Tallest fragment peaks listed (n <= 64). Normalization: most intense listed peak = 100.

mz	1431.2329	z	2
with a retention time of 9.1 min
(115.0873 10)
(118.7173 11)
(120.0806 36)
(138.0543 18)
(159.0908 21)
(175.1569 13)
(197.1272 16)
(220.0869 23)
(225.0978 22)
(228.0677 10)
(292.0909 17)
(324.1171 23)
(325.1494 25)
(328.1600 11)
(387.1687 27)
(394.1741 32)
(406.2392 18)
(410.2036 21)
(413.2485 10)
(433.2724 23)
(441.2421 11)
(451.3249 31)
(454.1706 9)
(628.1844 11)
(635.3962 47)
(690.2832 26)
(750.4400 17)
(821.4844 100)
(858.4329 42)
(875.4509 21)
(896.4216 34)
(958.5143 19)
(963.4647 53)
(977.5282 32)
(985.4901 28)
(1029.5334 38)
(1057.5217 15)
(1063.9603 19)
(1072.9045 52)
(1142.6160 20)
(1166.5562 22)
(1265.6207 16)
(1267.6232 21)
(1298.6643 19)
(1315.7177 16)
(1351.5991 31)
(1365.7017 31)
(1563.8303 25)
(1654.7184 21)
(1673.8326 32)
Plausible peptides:
  [TMTpro]-QFYDQALQQAVVDDDANNAK[TMTpro] - 90%
PTMs: a TMTpro tag on the N-terminus and a TMTpro tag on K20; Bond coverage: 9 of 19; Protein match: CD81 antigen (CD81, P60033); Protein positions: 125-144; Residues whose order the peaks leave open: F2-D4, Q5-A6, L7-Q8, Q9-V11, N17-A19
Fragment annotation: 120.0806 -> immonium F; 328.1600 -> int(QQA); 433.2724 -> b1; 441.2421 -> int(QALQ); 451.3249 -> y1; 750.4400 -> y4; 821.4844 -> y5; 858.4329 -> b4; 1029.5334 -> a6; 1057.5217 -> b6; 1166.5562 -> y8; 1265.6207 -> y9; 1298.6643 -> b8; 1673.8326 -> y13-H2O

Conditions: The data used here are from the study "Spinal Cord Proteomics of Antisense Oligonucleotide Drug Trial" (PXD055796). Origin (species): Homo sapiens. Sample conditions: run type: fraction series; material: spinal cord tissue; extract: high-pH reversed-phase peptide fraction; fraction: 62. The enzyme used for digestion was trypsin. Fragmentation by HCD; spectra measured on Orbitrap Astral.